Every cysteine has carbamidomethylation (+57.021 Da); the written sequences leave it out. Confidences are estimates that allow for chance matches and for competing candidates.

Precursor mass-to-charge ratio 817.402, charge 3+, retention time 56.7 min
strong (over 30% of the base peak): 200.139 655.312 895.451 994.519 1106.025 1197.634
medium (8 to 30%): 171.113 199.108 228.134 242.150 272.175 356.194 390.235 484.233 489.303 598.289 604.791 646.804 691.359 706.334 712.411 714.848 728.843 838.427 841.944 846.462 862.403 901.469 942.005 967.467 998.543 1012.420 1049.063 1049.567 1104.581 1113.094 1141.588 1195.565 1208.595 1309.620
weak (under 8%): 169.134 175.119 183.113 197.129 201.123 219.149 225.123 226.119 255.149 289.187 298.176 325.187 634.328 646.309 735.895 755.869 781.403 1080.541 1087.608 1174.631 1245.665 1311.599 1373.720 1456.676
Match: AP(+15.99)IQAHFGELDNFVGFSDVTAAK
Match confidence: fair
Also possible: APIQAH(+15.99)FGELDNFVGFSDVTAAK (speculative)
Same sequence; the site is what is uncertain.
Measured neutral mass: 2449.184 Da
Explained peaks (top candidate): 895.451 [y9], 655.312 [b12++], 994.519 [y10], 200.139 [y2-H2O], 598.289 [b11++], 838.427 [b8], 728.843 [b13++], 1309.620 [b12], 691.359 [y7], 390.235 [y4], 484.233 [b9++], 242.150 [int. IQ], 967.467 [b9], 1195.565 [b11], 489.303 [y5], 1141.588 [y11], 646.804 [b12-NH3++], 298.176 [b3], 1080.541 [b10], 1456.676 [b13], 289.187 [y3], 781.403 [b7], 646.309 [b12-H2O++], 634.328 [b6], 201.123 [y2-NH3]

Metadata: Proteins were subjected to digestion with trypsin. Tandem mass spectra were obtained on Q Exactive HF.